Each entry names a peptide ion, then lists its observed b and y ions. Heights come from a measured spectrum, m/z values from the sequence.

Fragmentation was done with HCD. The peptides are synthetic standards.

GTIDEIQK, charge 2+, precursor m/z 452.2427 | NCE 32
147.1128	140	y1
159.0764	200	b2
275.1714	280	y2
373.2082	50	y6++
388.2554	180	y3
517.2980	290	y4
632.3250	999	y5
745.4091	529	y6

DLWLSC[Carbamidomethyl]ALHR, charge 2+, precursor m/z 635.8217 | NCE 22
175.1190	140	y1
229.1183	110	b2
312.1779	170	y2
415.1976	569	b3
425.2619	70	y3
428.7265	90	y7++
496.2990	70	y4
521.7662	999	y8++
528.2817	230	b4
578.3082	200	y9++
615.3137	100	b5
656.3297	210	y5
743.3617	869	y6
856.4458	500	y7
959.4655	70	b8
1042.5251	150	y8
1096.5244	140	b9

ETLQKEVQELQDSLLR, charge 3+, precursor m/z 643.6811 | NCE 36
175.1190	270	y1
231.0975	90	b2
288.2030	130	y2
366.2060	20	y6++
401.2871	90	y3
472.2402	30	b4
488.3191	719	y4
600.3351	30	b5
603.3461	769	y5
729.3777	130	b6
731.4046	999	y6
793.4308	50	y13++
828.4462	90	b7
844.4887	380	y7
956.5048	90	b8
973.5313	310	y8
1085.5474	60	b9
1101.5898	100	y9
1200.6583	70	y10
1329.7009	60	y11

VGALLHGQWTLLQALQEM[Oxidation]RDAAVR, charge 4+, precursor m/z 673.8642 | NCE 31
157.0972	159	b2
175.1190	250	y1
228.1343	136	b3
274.1874	23	y2
341.2183	45	b4
344.1985	34	y6++
416.2616	238	y4
417.7162	57	y7++
481.7640	34	b9++
482.2375	91	y8++
531.2885	34	y5
532.2878	193	b10++
546.2667	159	y9++
588.8298	57	b11++
591.3613	125	b6
602.8088	295	y10++
638.3273	681	y11++
645.3719	34	b12++
648.3828	57	b7
687.3896	34	y6
702.3566	999	y12++
721.3895	34	b19+++
744.9197	34	b14++
747.0515	136	y19+++
758.8987	681	y13++
776.4413	182	b8
815.4407	295	y14++
846.1199	79	y22+++
865.1271	193	y23+++
865.9645	102	y15++
959.0042	34	y16++
962.5207	159	b9
1051.5442	114	y18++
1063.5684	114	b10
1081.5806	23	b19++
1120.0736	34	y19++
1176.6523	159	b11
1289.7365	34	b12

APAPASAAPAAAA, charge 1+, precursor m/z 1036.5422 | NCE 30
169.0972	390	b2
240.1343	420	b3
337.1870	569	b4
400.2191	320	y5
408.2242	150	b5
471.2562	509	y6
495.2562	490	b6
566.2933	999	b7
637.3304	759	b8
734.3832	190	b9
797.4152	150	y10
805.4203	260	b10
868.4523	170	y11
876.4574	180	b11

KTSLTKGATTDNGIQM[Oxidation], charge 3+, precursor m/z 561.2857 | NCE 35
166.0532	999	y1
230.1499	70	b2
294.1118	200	y2
317.1819	10	b3
430.2660	50	b4
531.3137	40	b5
552.7984	60	b11++
609.8199	30	b12++
638.3306	210	b13++
659.4086	20	b6
694.8726	50	b14++
758.9019	20	b15++
787.4672	20	b8
888.5149	10	b9
1275.6539	10	b13

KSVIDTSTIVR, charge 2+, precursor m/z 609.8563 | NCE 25
175.1190	170	y1
216.1343	230	b2
274.1874	40	y2
315.2027	250	b3
387.2714	20	y3
428.2867	290	b4
488.3191	60	y4
543.3137	310	b5
545.8088	10	y10++
575.3511	150	y5
644.3614	50	b6
676.3988	549	y6
731.3934	20	b7
791.4258	869	y7
832.4411	20	b8
904.5098	719	y8
945.5251	40	b9
1003.5782	450	y9
1044.5935	70	b10
1090.6102	999	y10

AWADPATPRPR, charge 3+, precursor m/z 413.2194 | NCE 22
258.1237	180	b2
397.7352	519	y7++
455.2487	110	y8++
490.7672	999	y9++
583.8069	50	y10++

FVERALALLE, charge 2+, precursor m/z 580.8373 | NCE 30
148.0604	310	y1
247.1441	20	b2
261.1445	400	y2
358.7081	20	b6++
374.2286	20	y3
394.2267	70	b7++
445.2657	10	y4
450.7687	30	b8++
532.2878	30	b4
603.3250	20	b5
716.4090	100	b6
785.4880	10	y7
787.4461	400	b7
900.5302	999	b8
914.5306	70	y8
1013.5990	220	y9

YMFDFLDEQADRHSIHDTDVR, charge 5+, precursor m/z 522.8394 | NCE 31
175.1190	80	y1
274.1874	999	y2
295.1111	140	b2
371.6776	140	y6++
428.2196	10	y7++
442.1795	30	b3
474.5675	50	y12+++
490.2620	80	y4
517.2537	60	y13+++
557.2064	180	b4
560.2679	70	y14+++
598.6102	420	y15+++
605.2889	150	y5
618.3156	60	y10++
636.3049	110	y16+++
675.8291	30	y11++
685.3277	80	y17+++
704.2748	70	b5
711.3477	80	y12++
723.6700	40	y18+++
742.3478	130	y6
775.3770	80	y13++
817.3589	80	b6
839.8983	30	y14++
855.4319	30	y7
897.4117	80	y15++
953.9537	30	y16++